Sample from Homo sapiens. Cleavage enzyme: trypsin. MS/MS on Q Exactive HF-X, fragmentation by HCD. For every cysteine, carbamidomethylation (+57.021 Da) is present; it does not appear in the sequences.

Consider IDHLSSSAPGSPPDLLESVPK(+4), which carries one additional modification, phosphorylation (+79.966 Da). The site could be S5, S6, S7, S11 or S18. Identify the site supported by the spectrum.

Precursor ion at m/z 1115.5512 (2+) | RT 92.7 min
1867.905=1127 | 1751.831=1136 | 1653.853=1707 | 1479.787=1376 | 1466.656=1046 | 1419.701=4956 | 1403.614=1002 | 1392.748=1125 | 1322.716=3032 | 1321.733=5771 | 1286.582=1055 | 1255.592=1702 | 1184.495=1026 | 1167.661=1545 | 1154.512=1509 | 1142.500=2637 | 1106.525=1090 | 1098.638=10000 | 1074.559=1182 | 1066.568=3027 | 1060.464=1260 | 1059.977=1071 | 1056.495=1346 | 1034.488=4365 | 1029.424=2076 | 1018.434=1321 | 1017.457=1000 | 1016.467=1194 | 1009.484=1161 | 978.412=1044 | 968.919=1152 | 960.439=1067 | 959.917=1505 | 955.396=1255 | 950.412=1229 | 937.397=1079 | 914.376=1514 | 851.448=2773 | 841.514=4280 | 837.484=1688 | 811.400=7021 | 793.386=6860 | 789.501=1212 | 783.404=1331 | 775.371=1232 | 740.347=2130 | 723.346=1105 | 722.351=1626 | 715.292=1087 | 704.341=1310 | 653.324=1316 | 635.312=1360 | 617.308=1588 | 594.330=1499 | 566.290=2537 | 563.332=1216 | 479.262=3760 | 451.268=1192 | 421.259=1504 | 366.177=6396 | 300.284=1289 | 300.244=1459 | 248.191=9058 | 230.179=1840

b7 at 740.347, b8 at 811.400 and y13 at 1419.701: consistent with S11, not with S7. Checked against b7 at 740.347, b8 at 811.400 and y13 at 1419.701: S11 fits, no fit for S6. Checked against b5 at 566.290, b8 at 811.400 and y13 at 1419.701: S11 fits, no fit for S5. The site is S11: IDHLSSSAPGS(ph)PPDLLESVPK(+4).

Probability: 0.99
Peak annotations: {"y2": 248.191, "y5": 563.332, "y7": 789.501, "y10": 1098.638, "y13": 1419.701, "y17": 1751.831, "b3": 366.177, "b4": 479.262, "b5": 566.290, "b6": 653.324, "b7": 740.347, "b8": 811.400, "y2-H2O": 230.179, "y11-H3PO4": 1167.661, "y13-H3PO4": 1321.733, "y14-H3PO4": 1392.748, "y15-H3PO4": 1479.787, "y17-H3PO4": 1653.853, "b6-H2O": 635.312, "b7-H2O": 722.351, "b8-H2O": 793.386, "b11-H3PO4": 1034.488, "a4": 451.268, "parent-H3PO4^2": 1066.568, "parent-H2O^2": 1106.525}